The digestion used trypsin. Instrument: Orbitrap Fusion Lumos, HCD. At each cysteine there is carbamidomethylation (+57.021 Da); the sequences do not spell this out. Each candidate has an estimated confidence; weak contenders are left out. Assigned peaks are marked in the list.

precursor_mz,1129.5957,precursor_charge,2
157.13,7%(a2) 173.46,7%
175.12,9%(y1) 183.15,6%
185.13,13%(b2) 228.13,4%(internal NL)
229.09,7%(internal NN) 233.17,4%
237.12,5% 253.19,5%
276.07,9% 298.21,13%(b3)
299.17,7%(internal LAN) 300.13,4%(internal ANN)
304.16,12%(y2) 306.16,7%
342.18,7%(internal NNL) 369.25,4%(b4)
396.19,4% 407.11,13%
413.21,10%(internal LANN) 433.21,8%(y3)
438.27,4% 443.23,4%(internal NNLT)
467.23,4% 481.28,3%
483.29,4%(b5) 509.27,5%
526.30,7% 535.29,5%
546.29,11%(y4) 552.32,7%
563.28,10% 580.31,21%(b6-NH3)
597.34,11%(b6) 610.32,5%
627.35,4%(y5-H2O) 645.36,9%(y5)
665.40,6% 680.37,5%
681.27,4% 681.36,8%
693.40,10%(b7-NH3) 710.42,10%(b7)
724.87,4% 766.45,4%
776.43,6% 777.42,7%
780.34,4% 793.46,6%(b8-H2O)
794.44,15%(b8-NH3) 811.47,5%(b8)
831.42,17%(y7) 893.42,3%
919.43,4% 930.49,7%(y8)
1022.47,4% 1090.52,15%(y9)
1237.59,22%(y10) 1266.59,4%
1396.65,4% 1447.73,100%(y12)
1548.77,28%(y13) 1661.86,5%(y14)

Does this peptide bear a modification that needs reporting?
No reportable modification.

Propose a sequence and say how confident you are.
LALANNLTPIFCVGEVLEER (0.99)
Apparently also in the isolation window: CDMVDDEEMLELVEMDMR, 2+, precursor 1130.45. Ions: 276.07 b2; 306.16 y2; 407.11 b3; 681.27 y5; 780.34 y6; 893.42 y7; 1022.47 y8; 1266.59 y10